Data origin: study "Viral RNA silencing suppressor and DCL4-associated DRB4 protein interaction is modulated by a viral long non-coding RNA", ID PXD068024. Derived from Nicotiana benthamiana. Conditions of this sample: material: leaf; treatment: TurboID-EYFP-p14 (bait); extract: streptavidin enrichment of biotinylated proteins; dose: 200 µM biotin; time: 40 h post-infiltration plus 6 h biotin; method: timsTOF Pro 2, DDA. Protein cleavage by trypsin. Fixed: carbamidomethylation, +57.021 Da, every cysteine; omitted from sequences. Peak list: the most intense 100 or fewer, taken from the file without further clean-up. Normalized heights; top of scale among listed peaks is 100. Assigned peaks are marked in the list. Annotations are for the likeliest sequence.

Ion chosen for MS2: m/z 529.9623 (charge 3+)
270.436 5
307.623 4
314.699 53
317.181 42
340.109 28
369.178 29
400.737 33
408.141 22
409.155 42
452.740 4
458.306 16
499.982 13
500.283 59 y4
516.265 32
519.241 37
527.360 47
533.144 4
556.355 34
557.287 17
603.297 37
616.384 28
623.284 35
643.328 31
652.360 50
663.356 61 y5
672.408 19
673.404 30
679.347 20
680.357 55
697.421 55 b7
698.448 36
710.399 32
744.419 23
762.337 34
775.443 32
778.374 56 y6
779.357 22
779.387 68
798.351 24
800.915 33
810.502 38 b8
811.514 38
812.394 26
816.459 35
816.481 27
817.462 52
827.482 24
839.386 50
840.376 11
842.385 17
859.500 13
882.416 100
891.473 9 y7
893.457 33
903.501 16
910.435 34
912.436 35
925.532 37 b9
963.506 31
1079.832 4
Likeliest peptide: LKDVVAAIDYEVPR [90%]
Molecular formula: C72H118N18O22 | Theoretical neutral mass: 1586.8668 Da | Precursor error: -1.1 ppm | Intensity explained: 16% | Bond coverage: 4 of 13 | Residues the ladder does not order: L1-A7, E11-R14